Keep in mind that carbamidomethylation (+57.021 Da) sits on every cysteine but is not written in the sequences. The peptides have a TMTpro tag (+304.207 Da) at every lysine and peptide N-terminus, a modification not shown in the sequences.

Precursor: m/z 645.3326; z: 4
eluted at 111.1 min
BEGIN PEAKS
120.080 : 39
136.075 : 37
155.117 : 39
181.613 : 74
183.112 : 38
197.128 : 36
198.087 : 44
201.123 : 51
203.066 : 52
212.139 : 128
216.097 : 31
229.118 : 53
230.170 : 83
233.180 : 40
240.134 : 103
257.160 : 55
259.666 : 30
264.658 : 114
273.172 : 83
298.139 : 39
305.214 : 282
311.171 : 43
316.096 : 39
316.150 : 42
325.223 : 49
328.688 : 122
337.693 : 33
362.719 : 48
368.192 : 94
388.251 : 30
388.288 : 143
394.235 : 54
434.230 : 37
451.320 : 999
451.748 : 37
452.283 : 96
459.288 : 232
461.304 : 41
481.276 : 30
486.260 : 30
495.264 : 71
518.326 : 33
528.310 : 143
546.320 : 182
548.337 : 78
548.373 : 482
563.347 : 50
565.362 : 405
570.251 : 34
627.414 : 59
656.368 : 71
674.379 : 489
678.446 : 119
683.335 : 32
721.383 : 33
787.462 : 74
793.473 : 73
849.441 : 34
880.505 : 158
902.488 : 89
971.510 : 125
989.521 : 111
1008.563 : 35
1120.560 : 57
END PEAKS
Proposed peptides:
* PGSQLDSMLGS(ph)LQSDLNK, probability 98%
Modifications: phosphorylation on S11
Chemical formula: C94[13C]14H183N24[15N]4O39PS
Intensity explained: 61%
Protein match: Paxillin (PXN, P49023)
Protein positions: 330-347
Measured neutral mass: 2577.301 Da
Order taken from the database: P1-G2, L9-L12
Peaks accounted for: 198.087 [int SQ-H2O], 201.123 [int LD-CO], 203.066 [int DS], 216.097 [int SQ], 229.118 [int LD], 298.139 [int LDS-H2O], 305.214 [cleaved tag], 316.150 [int LDS], 451.320 [y1], 459.288 [b2], 518.326 [a3], 528.310 [b3-H2O], 546.320 [b3], 548.337 [y2-NH3], 565.362 [y2], 656.368 [b4-H2O], 674.379 [b4], 678.446 [y3], 787.462 [b5], 793.473 [y4], 880.505 [y5], 902.488 [b6], 971.510 [b7-H2O], 989.521 [b7], 1008.563 [y6], 1120.560 [b8]

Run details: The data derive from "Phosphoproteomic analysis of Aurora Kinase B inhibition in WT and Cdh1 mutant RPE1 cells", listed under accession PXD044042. The sample was sourced from Homo sapiens. The sample: strain: RPE1; material: cells; tmt mix: wild type and Cdh1 mutant, barasertib and untreated. Proteolysis was carried out with trypsin. Setup: Orbitrap Eclipse, HCD.